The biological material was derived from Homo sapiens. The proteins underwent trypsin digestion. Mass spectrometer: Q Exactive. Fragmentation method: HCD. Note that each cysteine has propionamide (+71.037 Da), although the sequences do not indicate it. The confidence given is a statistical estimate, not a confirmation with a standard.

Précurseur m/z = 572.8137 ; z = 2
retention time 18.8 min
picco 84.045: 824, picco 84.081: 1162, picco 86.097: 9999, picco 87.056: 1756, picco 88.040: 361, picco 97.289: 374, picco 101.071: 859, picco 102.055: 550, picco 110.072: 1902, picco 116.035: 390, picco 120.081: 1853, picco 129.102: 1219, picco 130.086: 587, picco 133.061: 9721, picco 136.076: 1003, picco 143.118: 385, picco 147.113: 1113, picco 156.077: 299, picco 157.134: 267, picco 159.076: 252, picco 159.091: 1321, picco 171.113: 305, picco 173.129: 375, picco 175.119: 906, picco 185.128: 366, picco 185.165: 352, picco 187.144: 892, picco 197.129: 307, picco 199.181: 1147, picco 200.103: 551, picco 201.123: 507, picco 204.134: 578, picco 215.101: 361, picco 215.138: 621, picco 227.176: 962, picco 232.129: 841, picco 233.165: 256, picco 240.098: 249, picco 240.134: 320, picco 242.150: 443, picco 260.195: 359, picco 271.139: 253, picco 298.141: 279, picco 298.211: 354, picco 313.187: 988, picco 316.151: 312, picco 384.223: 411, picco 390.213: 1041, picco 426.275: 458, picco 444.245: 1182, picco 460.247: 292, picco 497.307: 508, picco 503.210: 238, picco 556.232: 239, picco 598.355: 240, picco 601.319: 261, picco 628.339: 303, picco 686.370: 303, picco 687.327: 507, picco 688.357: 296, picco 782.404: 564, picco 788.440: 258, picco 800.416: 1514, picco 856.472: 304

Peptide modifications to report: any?
The answer is no.

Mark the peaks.
133.061 y1+ +N, 232.129 y2+ +V, 460.247 y4+ +DL, 227.176 b2+ +IL, 298.211 b3+ +A, 426.275 b4+ +Q, 497.307 b5+ +A, 598.355 b6+ +T, 800.416 b8+ +SD, 116.035 y1-NH3+, 215.101 y2-NH3+, 782.404 b8-H2O+, 199.181 a2+, 157.134 internal LA-CO, 185.128 internal LA, 200.103 internal AQ, 271.139 internal AQA, 298.141 internal SDL-H2O, 313.187 internal LAQ, 316.151 internal SDL, 384.223 internal LAQA, 84.045 immonium Q-NH3, 86.097 immonium L/I, 87.056 immonium N, 88.040 immonium D, 101.071 immonium Q

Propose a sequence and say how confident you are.
1. ILAQATSDLVN (prob. 99%)